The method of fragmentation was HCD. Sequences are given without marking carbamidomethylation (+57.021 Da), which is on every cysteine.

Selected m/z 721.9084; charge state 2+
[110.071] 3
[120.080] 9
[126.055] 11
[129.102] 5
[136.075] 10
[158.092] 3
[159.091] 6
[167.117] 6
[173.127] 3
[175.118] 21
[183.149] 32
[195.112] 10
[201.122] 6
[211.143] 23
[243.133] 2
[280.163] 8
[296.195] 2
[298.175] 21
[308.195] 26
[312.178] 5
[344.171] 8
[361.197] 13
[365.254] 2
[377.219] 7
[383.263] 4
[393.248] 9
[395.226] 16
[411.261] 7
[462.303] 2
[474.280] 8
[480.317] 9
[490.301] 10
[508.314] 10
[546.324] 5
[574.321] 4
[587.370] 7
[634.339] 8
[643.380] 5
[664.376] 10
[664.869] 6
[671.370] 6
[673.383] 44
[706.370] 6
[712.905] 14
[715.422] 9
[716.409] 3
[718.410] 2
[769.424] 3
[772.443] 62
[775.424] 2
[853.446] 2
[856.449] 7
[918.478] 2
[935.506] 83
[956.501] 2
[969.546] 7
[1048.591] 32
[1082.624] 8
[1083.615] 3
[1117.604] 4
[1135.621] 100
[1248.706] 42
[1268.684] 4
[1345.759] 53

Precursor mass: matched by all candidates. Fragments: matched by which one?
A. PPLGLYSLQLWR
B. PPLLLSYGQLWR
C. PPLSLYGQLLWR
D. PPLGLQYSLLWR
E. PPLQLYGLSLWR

Candidate C, PPLSLYGQLLWR. Matched b and y ions per candidate: 13 for A, 12 for B, 20 for C, 15 for D and 13 for E.

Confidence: 99%
Matched peaks: Imm-Y at 136.08, y1-NH3 at 158.09, Imm-W at 159.09, a2 at 167.12, LS-CO internal at 173.13, y1 at 175.12, PL-CO internal at 183.15, b2 at 195.11, LS internal at 201.12, PL internal at 211.14, PLS-H2O internal at 280.16, PLS internal at 298.18, b3 at 308.20, y2-NH3 at 344.17, y2 at 361.20, b4-H2O at 377.22, b4 at 395.23, PLSL internal at 411.26, y3 at 474.28, a5 at 480.32, b5-H2O at 490.30, b5 at 508.31, PLSLY internal at 574.32, y4 at 587.37, a6 at 643.38, y11-H2O++ at 664.38, y11-NH3++ at 664.87, b6 at 671.37, y11++ at 673.38, precursor-H2O++ at 712.91, y5 at 715.42, y6 at 772.44, b8 at 856.45, y7-NH3 at 918.48, y7 at 935.51, b9 at 969.55, y8 at 1048.59, b10 at 1082.62, y9-H2O at 1117.60, y9 at 1135.62, y10 at 1248.71, y11 at 1345.76